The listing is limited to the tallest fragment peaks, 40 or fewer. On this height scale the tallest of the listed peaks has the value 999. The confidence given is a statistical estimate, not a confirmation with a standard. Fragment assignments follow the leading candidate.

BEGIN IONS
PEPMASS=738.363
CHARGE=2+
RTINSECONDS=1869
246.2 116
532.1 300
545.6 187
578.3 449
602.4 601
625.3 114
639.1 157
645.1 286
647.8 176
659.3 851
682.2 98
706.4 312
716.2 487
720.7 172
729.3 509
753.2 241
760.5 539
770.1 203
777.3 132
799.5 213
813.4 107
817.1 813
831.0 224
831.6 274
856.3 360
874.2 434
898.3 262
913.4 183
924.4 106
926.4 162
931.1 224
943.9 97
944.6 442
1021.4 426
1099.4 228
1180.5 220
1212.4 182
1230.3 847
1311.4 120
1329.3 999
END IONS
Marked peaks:
1329.3 b14
659.3 y7
1230.3 b13
817.1 b8
602.4 y6
760.5 y8
729.3 precursor-H2O^2+
716.2 b7
944.6 y10
874.2 b9
856.3 b9-H2O
532.1 b5
645.1 b6
1099.4 b12
931.1 b10
913.4 b10-H2O
1212.4 b13-H2O
926.4 y10-H2O
1311.4 b14-H2O
246.2 y2
813.4 y9-H2O
First choice: DADMVLATGGPAMVK
Chance of being right: 99%
Competing matches: n/a
Modified residues: none; Calculated mass: 1474.7160 Da; Explained intensity: 68%; Cleavages seen: 9 of 14; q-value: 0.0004; Protein: Aldehyde-alcohol dehydrogenase (adhE, A0A136WFY6); Residues: 200-214; Taxon: Anaerotignum neopropionicum; Neutral mass: 1474.711 Da

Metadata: Organisms in this study: Acetobacterium wieringae and Anaerotignum neopropionicum DSM 3847. Sample details: strain: Acetobacterium wieringae strain JM + Anaerotignum neopropionicum DSM 3847; material: cell pellet; treatment: carbon monoxide with 20 mM acetate; medium: basal medium with 1 mM formate, 0.1 g/L yeast extract, 20 mM acetate, CO/N2/CO2 (50:30:20) headspace; time: day 15; extract: SDS lysate, in-gel trypsin digest; fraction: gel slice 1. Proteins were proteolysed with trypsin. Acquisition: CID on LTQ Orbitrap. Fragment masses are of low resolution, good to about 0.5 m/z.